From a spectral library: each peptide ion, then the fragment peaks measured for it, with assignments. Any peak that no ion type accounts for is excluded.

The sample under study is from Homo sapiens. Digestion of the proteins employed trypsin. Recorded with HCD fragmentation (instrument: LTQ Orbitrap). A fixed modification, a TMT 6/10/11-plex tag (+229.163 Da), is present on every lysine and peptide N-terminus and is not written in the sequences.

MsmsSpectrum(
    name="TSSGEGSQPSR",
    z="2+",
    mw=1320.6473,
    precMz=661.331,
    ms2=[(112.087, 22, "imm R-NH3"), (157.097, 11, "internal PS-CO"), (158.092, 30, "y1-NH3"), (175.119, 85, "y1"), (185.092, 20, "internal PS"), (187.071, 13, "internal GE"), (230.170, 100, "intact tag"), (245.124, 36, "y2-NH3"), (303.223, 34, "a1"), (331.218, 44, "b1"), (341.192, 8, "y3-H2O"), (342.177, 92, "y3-NH3"), (359.203, 40, "y3"), (390.255, 13, "a2"), (418.249, 19, "b2"), (477.285, 13, "a3"), (505.282, 21, "b3"), (562.302, 23, "b4"), (631.316, 66, "y6"), (652.326, 27, "p-H2O 2+"), (663.350, 18, "a5"), (691.344, 38, "b5"), (748.367, 39, "b6"), (807.404, 31, "a7"), (817.382, 33, "y8"), (835.398, 50, "b7"), (904.411, 23, "y9"), (935.460, 27, "a8"), (945.445, 22, "b8-H2O"), (963.458, 42, "b8"), (991.442, 40, "y10")]
)
Confidence: high

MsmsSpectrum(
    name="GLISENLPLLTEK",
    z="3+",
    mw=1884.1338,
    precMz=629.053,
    ms2=[(183.149, 48, "internal LP-CO"), (199.071, 6, "internal SE-H2O"), (211.145, 39, "internal LP"), (217.083, 5, "internal SE"), (226.083, 6, "internal EN-H2O"), (230.171, 62, "intact tag"), (244.093, 4, "internal EN"), (287.192, 8, "b1"), (324.228, 4, "internal LPL"), (331.125, 5, "internal SEN"), (372.281, 8, "a2"), (376.276, 62, "y1"), (400.276, 28, "b2"), (485.363, 6, "a3"), (487.308, 4, "y2-H2O"), (505.319, 31, "y2"), (513.360, 44, "b3"), (582.380, 12, "b4-H2O"), (600.396, 16, "b4"), (606.367, 66, "y3"), (701.440, 21, "y4-H2O"), (711.422, 7, "b5-H2O"), (719.451, 45, "y4"), (729.435, 51, "b5"), (815.483, 16, "a6"), (825.467, 3, "b6-H2O"), (832.534, 9, "y5"), (843.478, 100, "b6"), (911.574, 4, "y6-H2O"), (928.566, 6, "a7"), (929.587, 24, "y6"), (956.560, 21, "b7")]
)
Confidence: high

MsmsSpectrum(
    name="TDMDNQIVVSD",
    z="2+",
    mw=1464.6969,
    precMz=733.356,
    ms2=[(221.077, 19, "y2"), (230.170, 100, "intact tag"), (331.219, 8, "b1"), (446.245, 25, "b2"), (577.286, 29, "b3"), (692.313, 42, "b4"), (806.356, 26, "b5"), (906.421, 20, "a6"), (917.388, 4, "b6-NH3"), (934.414, 68, "b6")]
)
Confidence: high